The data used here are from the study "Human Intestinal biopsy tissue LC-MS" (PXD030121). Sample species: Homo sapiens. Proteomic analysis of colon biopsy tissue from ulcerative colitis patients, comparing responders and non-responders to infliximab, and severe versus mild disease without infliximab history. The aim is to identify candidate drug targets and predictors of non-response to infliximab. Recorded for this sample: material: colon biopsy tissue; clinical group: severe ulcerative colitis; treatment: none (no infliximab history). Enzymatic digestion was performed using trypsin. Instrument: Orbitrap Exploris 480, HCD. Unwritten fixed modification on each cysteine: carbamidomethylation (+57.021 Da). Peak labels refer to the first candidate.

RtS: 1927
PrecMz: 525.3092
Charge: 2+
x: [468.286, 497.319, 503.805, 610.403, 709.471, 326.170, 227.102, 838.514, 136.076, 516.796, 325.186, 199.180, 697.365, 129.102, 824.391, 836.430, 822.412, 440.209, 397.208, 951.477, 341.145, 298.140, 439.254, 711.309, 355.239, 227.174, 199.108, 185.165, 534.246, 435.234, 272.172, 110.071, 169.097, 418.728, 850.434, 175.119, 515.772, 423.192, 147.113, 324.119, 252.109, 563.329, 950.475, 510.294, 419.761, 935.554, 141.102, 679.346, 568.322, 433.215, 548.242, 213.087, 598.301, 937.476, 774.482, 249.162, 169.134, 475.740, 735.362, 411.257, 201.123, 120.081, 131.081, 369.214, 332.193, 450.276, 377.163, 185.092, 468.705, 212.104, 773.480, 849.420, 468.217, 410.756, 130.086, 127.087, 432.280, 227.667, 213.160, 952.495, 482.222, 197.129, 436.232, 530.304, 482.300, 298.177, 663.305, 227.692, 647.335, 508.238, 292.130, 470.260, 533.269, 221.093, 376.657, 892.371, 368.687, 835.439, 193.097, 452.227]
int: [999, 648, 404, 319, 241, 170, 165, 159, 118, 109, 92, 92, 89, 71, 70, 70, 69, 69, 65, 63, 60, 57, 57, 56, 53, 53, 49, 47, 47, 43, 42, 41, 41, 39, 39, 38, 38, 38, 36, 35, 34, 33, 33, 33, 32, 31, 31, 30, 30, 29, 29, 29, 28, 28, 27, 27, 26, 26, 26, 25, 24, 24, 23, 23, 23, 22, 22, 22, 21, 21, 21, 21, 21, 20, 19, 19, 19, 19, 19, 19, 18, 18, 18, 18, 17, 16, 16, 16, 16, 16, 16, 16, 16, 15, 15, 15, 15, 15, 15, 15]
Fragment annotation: 175.119 -> y1; 185.165 -> internal VL-CO; 199.108 -> internal PE-CO; 212.104 -> b2; 213.160 -> internal VL; 227.102 -> internal PE; 249.162 -> y4 2+; 272.172 -> y2; 326.170 -> internal PEV; 341.145 -> b3; 355.239 -> y6 2+; 410.756 -> y7-H2O 2+; 419.761 -> y7 2+; 439.254 -> internal PEVL; 440.209 -> b4; 468.286 -> y8 2+; 497.319 -> y4; 516.796 -> parent-NH3 2+; 610.403 -> y5; 709.471 -> y6; 838.514 -> y7
Proposed peptide: (carb)-APEVLPKPR
Assignment confidence: high, 85%
Not ruled out: -
Mods: carbamylation on the N-terminus; Chemical formula: C47H80N14O13; Mass error: +0.9 ppm; Bond coverage: 7 of 8; From protein: Cytochrome c oxidase subunit 6C (COX6C, P09669); Position in protein: 2-10; Taxon: Homo sapiens; Precursor neutral mass: 1048.604 Da; Order not shown by the fragments: P6-K7